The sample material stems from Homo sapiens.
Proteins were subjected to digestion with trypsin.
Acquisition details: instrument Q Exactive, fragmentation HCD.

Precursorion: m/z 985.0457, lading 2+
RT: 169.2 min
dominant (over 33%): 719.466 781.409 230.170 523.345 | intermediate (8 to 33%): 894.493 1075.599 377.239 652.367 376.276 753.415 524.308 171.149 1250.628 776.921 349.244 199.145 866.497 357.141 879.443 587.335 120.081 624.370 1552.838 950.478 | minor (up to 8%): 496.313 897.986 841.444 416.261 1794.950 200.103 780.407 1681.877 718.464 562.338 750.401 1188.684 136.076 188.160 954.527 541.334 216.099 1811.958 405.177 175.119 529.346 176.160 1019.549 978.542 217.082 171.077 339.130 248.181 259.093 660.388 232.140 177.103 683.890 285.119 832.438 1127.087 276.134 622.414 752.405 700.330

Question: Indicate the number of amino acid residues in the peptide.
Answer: Its length is 13 residues.

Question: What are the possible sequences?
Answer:
  (tmt)-FFQELPGSDPVFK(tmt) | 0.99

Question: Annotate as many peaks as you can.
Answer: imm. F (120.081) | whole tag (230.170) | FQ internal (276.134) | a1 (349.244) | PGSD internal (357.141) | y1 (376.276) | b1 (377.239) | FQE internal (405.177) | a2 (496.313) | y2 (523.345) | b2 (524.308) | y3 (622.414) | a3 (624.370) | b3 (652.367) | y4 (719.466) | a4 (753.415) | b4 (781.409) | a5 (866.497) | b5 (894.493) | y7 (978.542) | y8 (1075.599) | y9 (1188.684) | b9 (1250.628)

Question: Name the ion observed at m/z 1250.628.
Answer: That's b9 at m/z 1250.628, in other words the first 9 residues (FFQELPGSD), charge 1+.

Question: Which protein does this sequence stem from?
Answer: Pyridoxal-dependent decarboxylase domain-containing protein 1 (PDXDC1, Q6P996), residues 394 to 406; the same sequence is also encoded elsewhere (other genes: 1).

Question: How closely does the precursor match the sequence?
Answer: +0.3 ppm, based on a calculated m/z of 985.0454.

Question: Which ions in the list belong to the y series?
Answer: y1, y2, y3, y4, y7, y8 and y9.